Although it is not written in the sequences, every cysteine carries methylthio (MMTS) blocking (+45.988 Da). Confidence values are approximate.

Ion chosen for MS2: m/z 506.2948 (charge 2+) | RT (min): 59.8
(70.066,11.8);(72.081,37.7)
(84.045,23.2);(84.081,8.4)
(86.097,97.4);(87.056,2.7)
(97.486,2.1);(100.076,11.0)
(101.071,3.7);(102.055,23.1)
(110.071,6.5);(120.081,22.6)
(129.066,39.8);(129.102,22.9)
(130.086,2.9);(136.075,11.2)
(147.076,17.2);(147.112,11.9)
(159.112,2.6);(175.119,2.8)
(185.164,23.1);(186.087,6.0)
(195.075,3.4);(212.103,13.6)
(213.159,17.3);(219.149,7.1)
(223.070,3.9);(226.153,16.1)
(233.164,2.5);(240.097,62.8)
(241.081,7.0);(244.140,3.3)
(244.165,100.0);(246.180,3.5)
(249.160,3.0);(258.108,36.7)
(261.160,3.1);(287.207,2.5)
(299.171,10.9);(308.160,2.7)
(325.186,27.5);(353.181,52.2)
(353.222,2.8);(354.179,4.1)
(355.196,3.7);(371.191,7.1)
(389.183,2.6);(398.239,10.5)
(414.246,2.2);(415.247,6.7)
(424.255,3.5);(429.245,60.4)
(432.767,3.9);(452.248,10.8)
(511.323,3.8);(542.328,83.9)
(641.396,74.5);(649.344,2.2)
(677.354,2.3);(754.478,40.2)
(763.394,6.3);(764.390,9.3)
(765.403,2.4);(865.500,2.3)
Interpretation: EQIVLGQPK
Confidence: 0.99
Runners-up: -
Calculated monoisotopic mass: 1010.5760 Da; Precursor mass error: -1.0 ppm; Explained intensity: 78%; Bonds covered: 6 of 8; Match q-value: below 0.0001; Taxon: Saccharomyces cerevisiae; Observed mass: 1010.575 Da; Order taken from the database: E1-Q2, G6-Q7
Annotation: y1 at 147.112, y2 at 244.165, y4 at 429.245, y5 at 542.328, y6 at 641.396, y7 at 754.478, b2 at 258.108, b3 at 371.191, y1-H2O at 129.102, y1-NH3 at 130.086, y2-H2O at 226.153, y3-NH3 at 355.196, b2-H2O at 240.097, b2-NH3 at 241.081, b3-H2O at 353.181, b4-H2O at 452.248, a1 at 102.055, internal IV-CO at 185.164, internal GQ at 186.087, internal IV at 213.159, internal LGQ at 299.171, internal VLGQ at 398.239, imm(P) at 70.066, imm(V) at 72.081, imm(E-H2O) at 84.045, imm(K-NH3) at 84.081, imm(L/I) at 86.097, imm(Q) at 101.071

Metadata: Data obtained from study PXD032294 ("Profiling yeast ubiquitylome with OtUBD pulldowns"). Organism of origin: Saccharomyces cerevisiae. Protease for the digest: trypsin. Acquisition was done on Q Exactive.